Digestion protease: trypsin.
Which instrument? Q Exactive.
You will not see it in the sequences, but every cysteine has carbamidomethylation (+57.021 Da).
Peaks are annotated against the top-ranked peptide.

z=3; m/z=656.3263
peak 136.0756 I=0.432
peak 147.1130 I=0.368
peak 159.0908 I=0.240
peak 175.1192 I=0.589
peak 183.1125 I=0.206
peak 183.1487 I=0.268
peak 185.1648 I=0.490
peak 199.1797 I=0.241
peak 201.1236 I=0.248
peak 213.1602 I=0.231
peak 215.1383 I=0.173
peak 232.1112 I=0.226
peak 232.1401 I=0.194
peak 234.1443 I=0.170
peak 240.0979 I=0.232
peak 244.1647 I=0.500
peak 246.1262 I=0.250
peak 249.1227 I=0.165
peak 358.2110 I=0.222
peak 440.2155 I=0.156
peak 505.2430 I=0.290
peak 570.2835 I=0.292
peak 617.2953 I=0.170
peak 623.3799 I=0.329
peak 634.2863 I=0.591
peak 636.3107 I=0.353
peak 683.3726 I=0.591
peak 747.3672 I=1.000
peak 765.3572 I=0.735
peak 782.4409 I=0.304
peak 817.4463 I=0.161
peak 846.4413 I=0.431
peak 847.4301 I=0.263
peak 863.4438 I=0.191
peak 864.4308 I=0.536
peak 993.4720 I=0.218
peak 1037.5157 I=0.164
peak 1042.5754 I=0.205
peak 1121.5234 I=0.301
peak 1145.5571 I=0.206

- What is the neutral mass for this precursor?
  (m/z − 1.00728) × 3 = 1965.957 Da.

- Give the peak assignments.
  - 147.1130: y1+
- 244.1647: y2+
- 358.2110: y3+
- 505.2430: y4+
- 634.2863: y5+
- 747.3672: y6+
- 846.4413: y7+
- 636.3107: b5+
- 765.3572: b6+
- 864.4308: b7+
- 993.4720: b8+
- 1121.5234: b9+
- 570.2835: y5-CH4SO+
- 683.3726: y6-CH4SO+
- 782.4409: y7-CH4SO+
- 183.1125: VT-H2O internal
- 185.1648: VI-CO internal
- 201.1236: VT internal
- 213.1602: VI internal
- 249.1227: TF internal

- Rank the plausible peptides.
  - KCVTFEVEQVIEM[+15.9949]NPK | near certain

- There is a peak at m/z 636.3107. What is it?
  That peak, m/z 636.3107, is b5+: the first 5 residues (KCVTF), charge 1+.

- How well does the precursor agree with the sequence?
  Calc. m/z 656.3253, error +1.6 ppm.

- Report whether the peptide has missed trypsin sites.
  Count: 1. Location: after K1.